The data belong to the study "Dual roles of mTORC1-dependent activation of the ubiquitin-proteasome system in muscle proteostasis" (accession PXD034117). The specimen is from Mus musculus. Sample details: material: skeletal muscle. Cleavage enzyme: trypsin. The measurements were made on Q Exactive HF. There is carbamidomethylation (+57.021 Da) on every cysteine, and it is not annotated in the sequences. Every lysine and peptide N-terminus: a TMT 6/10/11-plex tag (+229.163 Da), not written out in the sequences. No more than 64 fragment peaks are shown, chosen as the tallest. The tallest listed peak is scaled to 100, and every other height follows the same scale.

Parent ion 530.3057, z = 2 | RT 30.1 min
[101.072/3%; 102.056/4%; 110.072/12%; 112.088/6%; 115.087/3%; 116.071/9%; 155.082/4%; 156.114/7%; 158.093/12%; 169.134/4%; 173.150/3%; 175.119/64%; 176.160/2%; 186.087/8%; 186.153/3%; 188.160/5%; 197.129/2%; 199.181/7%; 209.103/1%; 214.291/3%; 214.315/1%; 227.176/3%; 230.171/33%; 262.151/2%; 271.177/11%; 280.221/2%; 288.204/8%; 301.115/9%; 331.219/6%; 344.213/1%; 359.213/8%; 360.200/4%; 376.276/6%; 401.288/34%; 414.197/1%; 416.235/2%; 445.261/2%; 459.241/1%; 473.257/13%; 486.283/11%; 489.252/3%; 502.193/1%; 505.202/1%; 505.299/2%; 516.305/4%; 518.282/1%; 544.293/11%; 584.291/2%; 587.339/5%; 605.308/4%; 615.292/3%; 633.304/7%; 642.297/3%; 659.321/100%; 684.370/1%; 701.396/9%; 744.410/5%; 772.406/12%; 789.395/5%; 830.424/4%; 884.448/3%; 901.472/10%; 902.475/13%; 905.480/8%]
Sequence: ENADIIR (almost certain)
PTMs: only the fixed ones | Elemental formula: C42[13C]4H79N12[15N]O15 | Precursor mass error: +4.3 ppm | Share of listed intensity explained: 69% | Backbone bonds with an ion: 6 of 6 | Organism: Mus musculus | Residues the ladder does not order: none
Annotated peaks:
102.056 → Imm-E
112.088 → Imm-R-NH3
158.093 → y(1)-NH3
175.119 → y(1)
186.087 → int(NA)
199.181 → int(II-CO)
227.176 → int(II)
230.171 → intact tag
271.177 → y(2)-NH3
288.204 → y(2)
301.115 → int(NAD)
331.219 → a(1)
359.213 → b(1)
401.288 → y(3)
414.197 → int(NADI)
445.261 → a(2)
473.257 → b(2)
544.293 → b(3)
642.297 → b(4)-NH3
659.321 → b(4)
684.370 → y(6)-NH3
701.396 → y(6)
744.410 → a(5)
772.406 → b(5)